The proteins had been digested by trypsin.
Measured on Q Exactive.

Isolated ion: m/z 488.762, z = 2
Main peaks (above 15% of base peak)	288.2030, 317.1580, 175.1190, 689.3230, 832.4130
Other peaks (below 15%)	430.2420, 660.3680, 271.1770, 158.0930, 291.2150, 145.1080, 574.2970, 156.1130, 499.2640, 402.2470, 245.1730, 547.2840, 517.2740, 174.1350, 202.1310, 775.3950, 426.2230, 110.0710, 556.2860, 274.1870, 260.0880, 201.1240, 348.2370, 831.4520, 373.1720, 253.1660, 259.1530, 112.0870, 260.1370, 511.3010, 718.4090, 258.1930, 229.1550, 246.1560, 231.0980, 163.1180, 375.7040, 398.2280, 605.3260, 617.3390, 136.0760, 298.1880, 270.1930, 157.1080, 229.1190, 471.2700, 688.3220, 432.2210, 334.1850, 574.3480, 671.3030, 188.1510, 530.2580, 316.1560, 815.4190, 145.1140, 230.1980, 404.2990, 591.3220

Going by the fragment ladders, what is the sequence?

The 2+ precursor at m/z 488.762 corresponds to a neutral mass of 975.509 Da.

We read the y series from the C-terminus, starting from water plus a proton (19.018):
y1 175.1190: +156.1012 = R
y2 288.2030: +113.0840 = L/I
y? 547.2840: +259.0810 = perhaps C(+57.02) + V, or M + Q (order unknown)
y? 660.3680: +113.0840 = L/I
y? 775.3950: +115.0270 = D
MH+ minus the last y ion: 201.12 = G with the terminal +144.10

b series, N-terminal end first, starting from the mass of a proton (1.007):
b1 202.1310: +201.1237 = G with the terminal +144.10
b2 317.1580: +115.0270 = D
b3 430.2420: +113.0840 = L/I
b4 517.2740: +87.0320 = S
b5 574.2970: +57.0230 = G
b6 689.3230: +115.0260 = D
MH+ minus water minus the last b ion: 269.18 = perhaps L/I + R (order unknown)

Sequence matched: [iTRAQ4plex]-GDLSGDLR (theoretical mass 975.511 Da). These steps cannot tell L from I.

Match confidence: near certain
Annotation: y1+ = 175.1190 | y2+ = 288.2030 | y5+ = 547.2840 | y6+ = 660.3680 | y7+ = 775.3950 | b1+ = 202.1310 | b2+ = 317.1580 | b3+ = 430.2420 | b4+ = 517.2740 | b5+ = 574.2970 | b6+ = 689.3230 | y1-H2O+ = 157.1080 | y1-NH3+ = 158.0930 | y2-H2O+ = 270.1930 | y2-NH3+ = 271.1770 | y5-NH3+ = 530.2580 | b4-H2O+ = 499.2640 | b5-H2O+ = 556.2860 | a1+ = 174.1350 | a3+ = 402.2470 | internal LS = 201.1240 | internal DL = 229.1190 | internal SGD = 260.0880 | internal DLSG = 373.1720 | immonium R-NH3 = 112.0870 | intact tag = 145.1080